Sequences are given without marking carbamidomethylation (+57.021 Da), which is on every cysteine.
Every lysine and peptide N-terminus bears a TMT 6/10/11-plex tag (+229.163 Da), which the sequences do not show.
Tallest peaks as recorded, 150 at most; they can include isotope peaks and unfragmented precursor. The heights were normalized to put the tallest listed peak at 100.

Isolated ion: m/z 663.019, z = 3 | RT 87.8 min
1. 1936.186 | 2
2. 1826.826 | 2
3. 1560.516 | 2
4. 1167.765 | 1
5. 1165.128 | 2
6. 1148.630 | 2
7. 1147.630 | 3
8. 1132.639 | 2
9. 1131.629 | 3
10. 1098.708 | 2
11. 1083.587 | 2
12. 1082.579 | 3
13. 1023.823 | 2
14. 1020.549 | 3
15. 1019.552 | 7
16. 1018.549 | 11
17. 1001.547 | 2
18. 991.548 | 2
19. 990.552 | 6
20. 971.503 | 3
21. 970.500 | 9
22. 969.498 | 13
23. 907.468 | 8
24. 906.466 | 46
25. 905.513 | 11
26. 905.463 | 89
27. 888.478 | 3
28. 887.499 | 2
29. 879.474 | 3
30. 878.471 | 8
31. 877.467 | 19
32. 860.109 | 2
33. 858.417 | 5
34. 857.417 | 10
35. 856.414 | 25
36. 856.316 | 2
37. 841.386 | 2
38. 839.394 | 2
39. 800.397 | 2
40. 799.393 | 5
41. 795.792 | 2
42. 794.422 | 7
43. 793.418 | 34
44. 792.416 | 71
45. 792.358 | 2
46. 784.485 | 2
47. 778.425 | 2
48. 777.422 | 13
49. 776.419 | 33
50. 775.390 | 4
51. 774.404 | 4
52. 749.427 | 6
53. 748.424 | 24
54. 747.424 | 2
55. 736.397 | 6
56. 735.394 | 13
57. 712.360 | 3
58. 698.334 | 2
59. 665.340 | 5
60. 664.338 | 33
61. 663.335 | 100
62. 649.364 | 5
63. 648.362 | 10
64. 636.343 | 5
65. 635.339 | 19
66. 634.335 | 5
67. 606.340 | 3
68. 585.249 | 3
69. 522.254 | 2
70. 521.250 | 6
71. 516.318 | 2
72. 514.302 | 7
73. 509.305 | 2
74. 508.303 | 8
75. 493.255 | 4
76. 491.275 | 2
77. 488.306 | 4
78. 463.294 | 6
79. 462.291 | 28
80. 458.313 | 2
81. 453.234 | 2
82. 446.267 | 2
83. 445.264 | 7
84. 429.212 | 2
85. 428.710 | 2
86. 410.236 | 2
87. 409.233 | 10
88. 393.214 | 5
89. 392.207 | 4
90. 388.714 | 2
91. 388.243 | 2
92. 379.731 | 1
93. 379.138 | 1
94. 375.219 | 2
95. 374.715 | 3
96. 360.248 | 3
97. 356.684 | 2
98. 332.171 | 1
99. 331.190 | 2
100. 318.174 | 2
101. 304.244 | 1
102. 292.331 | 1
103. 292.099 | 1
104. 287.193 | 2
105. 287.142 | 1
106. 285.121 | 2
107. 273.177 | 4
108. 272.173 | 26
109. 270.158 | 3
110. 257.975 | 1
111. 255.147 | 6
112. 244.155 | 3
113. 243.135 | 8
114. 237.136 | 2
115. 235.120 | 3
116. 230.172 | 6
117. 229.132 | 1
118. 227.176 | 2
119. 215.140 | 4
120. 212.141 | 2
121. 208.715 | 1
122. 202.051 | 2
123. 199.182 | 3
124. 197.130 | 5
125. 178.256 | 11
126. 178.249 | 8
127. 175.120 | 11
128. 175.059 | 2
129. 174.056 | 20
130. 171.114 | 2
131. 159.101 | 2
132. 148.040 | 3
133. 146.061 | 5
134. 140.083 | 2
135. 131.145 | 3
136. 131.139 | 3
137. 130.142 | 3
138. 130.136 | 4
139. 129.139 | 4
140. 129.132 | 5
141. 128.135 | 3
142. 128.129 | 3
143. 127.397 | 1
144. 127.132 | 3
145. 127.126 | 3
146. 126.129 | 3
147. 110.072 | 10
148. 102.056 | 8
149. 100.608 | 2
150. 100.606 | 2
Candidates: {"GTGW[Dioxidation]IEILGSGM[Oxidation]VHPR": 0.90}
Mods: dioxidation on W4 and oxidation on M12
Intensity explained: 64%
Protein: Phenylalanine--tRNA ligase alpha subunit (pheS, B8G0L8)
Position in protein: 277-292
Species: Desulfitobacterium hafniense
Measured neutral mass: 1986.035 Da
Peak annotations: y1 +R (175.12); y2 +P (272.17); y3 +H (409.23); y4 +V (508.30); y6 +GM[Oxidation] (712.36); y6++ (356.68); y7 +S (799.39); y8 +G (856.41); y8++ (428.71); y9 +L (969.50); y10 +I (1082.58); b1 +G (287.19); b2 +T (388.24); b3 +G (445.26); b5 +W[Dioxidation]I (776.42); b6 +E (905.46); b7 +I (1018.55); b8 +L (1131.63); y2-NH3 (255.15); y3-NH3 (392.21); y4-NH3 (491.28); y6-CH4SO (648.36); y7-CH4SO (735.39); y8-CH4SO (792.42); y8-NH3 (839.39); y11-CH4SO (1147.63); a2 (360.25); a5 (748.42); a6 (877.47); a7 (990.55); int LG (171.11); int IL-CO (199.18); int IE-CO (215.14); int IL (227.18); int HP (235.12); int VH (237.14); int IE (243.14); int SGM[Oxidation] (292.10); imm E (102.06); imm H (110.07); cleaved tag (230.17); reporter (126.13); reporter (127.13); reporter (127.13); reporter (128.13); reporter (128.14); reporter (129.13); reporter (129.14); reporter (130.14); reporter (130.14); reporter (131.14); reporter (131.15); y2 M+1 (273.18); y3 M+1 (410.24); y8++ M+1 (429.21); b3 M+1 (446.27); y4 M+1 (509.31); y6-CH4SO M+1 (649.36); y7-CH4SO M+1 (736.40); a5 M+1 (749.43); b5 M+1 (777.42); b5 M+2 (778.43); y8-CH4SO M+1 (793.42); y8-CH4SO M+2 (794.42); y7 M+1 (800.40); y8 M+1 (857.42); y8 M+2 (858.42); a6 M+1 (878.47); a6 M+2 (879.47); b6 M+1 (906.47); b6 M+2 (907.47); y9 M+1 (970.50); y9 M+2 (971.50); a7 M+1 (991.55); b7 M+1 (1019.55); b7 M+2 (1020.55); y10 M+1 (1083.59); b8 M+1 (1132.64); y11-CH4SO M+1 (1148.63)

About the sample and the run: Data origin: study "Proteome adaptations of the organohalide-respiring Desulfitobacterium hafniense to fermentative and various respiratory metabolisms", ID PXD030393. In terms of species, the sample is from Desulfitobacterium hafniense DCB-2. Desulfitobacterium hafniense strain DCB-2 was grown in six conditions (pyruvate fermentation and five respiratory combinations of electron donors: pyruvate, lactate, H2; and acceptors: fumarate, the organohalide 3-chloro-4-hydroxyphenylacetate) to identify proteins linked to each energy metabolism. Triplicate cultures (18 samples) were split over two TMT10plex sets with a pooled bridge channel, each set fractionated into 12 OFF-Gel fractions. Sample details: strain: DCB-2; material: cells; extract: OFF-Gel peptide fraction; fraction: 10. enzyme=trypsin. For these measurements the instrument was Orbitrap Fusion Lumos and fragmentation was done by HCD.